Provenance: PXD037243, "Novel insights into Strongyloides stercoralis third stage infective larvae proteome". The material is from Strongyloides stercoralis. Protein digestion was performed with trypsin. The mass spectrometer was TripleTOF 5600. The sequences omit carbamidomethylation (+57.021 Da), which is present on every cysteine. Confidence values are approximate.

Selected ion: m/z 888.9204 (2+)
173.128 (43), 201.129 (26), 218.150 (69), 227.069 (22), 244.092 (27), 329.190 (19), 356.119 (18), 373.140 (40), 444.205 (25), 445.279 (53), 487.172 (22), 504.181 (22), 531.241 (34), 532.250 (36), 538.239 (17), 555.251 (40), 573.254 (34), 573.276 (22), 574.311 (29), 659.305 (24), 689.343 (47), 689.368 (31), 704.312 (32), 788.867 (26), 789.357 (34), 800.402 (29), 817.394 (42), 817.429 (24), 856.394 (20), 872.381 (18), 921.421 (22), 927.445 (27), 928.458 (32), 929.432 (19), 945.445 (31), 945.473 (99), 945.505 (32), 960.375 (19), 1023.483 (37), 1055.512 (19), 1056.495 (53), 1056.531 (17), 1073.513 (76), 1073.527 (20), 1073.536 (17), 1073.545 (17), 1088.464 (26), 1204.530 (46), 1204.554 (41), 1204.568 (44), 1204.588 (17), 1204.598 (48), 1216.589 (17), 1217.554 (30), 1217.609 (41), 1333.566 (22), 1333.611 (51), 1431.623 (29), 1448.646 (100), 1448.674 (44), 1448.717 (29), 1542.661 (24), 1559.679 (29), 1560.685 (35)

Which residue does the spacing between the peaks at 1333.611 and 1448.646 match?
That is a gap of 115.035, so it matches aspartate (D) (residue mass 115.027).

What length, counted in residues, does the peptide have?
The peptide has 15 residues.

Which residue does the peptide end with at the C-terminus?
K = lysine.

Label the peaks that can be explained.
173.128 [a2] | 218.150 [y2] | 244.092 [internal-QD] | 373.140 [internal-QDE] | 444.205 [b4] | 445.279 [y4] | 504.181 [internal-QDEM] | 555.251 [b5-H2O] | 573.254 [b5] | 574.311 [y5] | 689.343 [y6] | 817.394 [y7] | 927.445 [y8-H2O] | 945.473 [y8] | 1055.512 [y9-H2O] | 1056.495 [y9-NH3] | 1073.527 [y9] | 1088.464 [b9] | 1204.568 [y10] | 1333.611 [y11] | 1431.623 [y12-NH3] | 1448.646 [y12] | 1542.661 [b13-NH3] | 1559.679 [b13] | 1560.685 [b13 isotope]

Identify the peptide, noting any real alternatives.
SLQDEMQQQDENIAK 0.99

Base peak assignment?
That's y12 at m/z 1448.646, in other words the last 12 residues (DEMQQQDENIAK), charge 1+.